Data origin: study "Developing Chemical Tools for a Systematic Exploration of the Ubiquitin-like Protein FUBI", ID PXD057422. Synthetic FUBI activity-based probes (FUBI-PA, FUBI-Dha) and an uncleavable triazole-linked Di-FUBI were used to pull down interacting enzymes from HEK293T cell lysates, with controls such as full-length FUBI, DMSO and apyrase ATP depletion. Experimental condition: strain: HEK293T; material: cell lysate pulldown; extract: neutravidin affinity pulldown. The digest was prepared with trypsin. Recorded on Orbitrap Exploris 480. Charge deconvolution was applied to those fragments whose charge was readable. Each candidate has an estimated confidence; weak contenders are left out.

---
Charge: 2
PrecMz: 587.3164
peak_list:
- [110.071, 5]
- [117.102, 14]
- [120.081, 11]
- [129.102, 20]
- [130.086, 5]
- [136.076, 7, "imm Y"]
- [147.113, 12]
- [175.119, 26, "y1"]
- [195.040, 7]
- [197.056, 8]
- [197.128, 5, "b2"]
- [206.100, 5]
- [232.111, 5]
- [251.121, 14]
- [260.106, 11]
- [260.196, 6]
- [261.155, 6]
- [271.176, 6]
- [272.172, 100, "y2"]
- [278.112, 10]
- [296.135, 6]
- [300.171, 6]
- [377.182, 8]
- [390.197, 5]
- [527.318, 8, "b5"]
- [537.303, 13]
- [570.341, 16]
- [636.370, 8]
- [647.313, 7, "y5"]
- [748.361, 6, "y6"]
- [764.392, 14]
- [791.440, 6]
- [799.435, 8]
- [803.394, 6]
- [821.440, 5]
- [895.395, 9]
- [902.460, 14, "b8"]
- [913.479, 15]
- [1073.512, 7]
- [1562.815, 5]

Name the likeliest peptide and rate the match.
1) VPTKTPYDPR (99%)

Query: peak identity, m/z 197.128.
What appears at m/z 197.128 is b2, namely the first 2 residues (VP), charge 1+.

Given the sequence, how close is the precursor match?
m/z (calc) = 587.3168; error = -0.6 ppm.

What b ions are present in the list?
b2, b5 and b8.